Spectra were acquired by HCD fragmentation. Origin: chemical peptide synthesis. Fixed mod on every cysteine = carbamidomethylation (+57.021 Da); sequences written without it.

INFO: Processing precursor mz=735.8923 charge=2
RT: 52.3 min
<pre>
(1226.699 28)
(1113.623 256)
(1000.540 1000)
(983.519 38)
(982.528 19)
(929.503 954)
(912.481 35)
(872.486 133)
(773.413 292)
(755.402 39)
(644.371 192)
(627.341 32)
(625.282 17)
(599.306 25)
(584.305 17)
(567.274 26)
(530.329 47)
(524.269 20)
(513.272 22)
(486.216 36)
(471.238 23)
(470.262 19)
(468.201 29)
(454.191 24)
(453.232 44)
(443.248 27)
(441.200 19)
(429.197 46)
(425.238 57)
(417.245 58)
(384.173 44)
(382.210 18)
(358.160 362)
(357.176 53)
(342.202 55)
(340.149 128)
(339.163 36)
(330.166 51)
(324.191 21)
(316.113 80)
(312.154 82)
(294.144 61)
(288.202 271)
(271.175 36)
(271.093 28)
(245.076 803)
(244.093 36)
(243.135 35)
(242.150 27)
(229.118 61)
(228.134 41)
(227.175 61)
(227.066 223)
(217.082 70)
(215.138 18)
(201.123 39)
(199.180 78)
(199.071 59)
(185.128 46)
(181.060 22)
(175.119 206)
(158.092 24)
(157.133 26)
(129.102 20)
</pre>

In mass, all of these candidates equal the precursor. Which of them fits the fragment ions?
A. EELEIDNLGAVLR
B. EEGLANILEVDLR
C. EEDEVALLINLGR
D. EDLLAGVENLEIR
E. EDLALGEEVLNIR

D, which is EDLLAGVENLEIR. Count of matched b and y ions: 2 for A, 4 for B, 1 for C, 14 for D and 10 for E.

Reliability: 99%
Fragment assignments: [(157.133, "internal LA-CO"), (158.092, "y(1)-NH3"), (175.119, "y(1)"), (185.128, "internal LA"), (199.180, "internal LL-CO"), (201.123, "internal DL-CO"), (215.138, "internal LE-CO"), (217.082, "a(2)"), (227.066, "b(2)-H2O"), (227.175, "internal LL"), (228.134, "internal NL"), (229.118, "internal DL"), (242.150, "internal LAG"), (243.135, "internal LE"), (244.093, "internal EN"), (245.076, "b(2)"), (271.175, "y(2)-NH3"), (288.202, "y(2)"), (330.166, "a(3)"), (339.163, "internal ENL-H2O"), (340.149, "b(3)-H2O"), (342.202, "internal DLL"), (357.176, "internal ENL"), (358.160, "b(3)"), (417.245, "y(3)"), (453.232, "b(4)-H2O"), (470.262, "internal NLEI"), (486.216, "internal ENLE"), (524.269, "b(5)-H2O"), (530.329, "y(4)"), (599.306, "b(6)"), (627.341, "y(5)-NH3"), (644.371, "y(5)"), (755.402, "y(6)-H2O"), (773.413, "y(6)"), (872.486, "y(7)"), (912.481, "y(8)-NH3"), (929.503, "y(8)"), (982.528, "y(9)-H2O"), (983.519, "y(9)-NH3"), (1000.540, "y(9)"), (1113.623, "y(10)"), (1226.699, "y(11)")]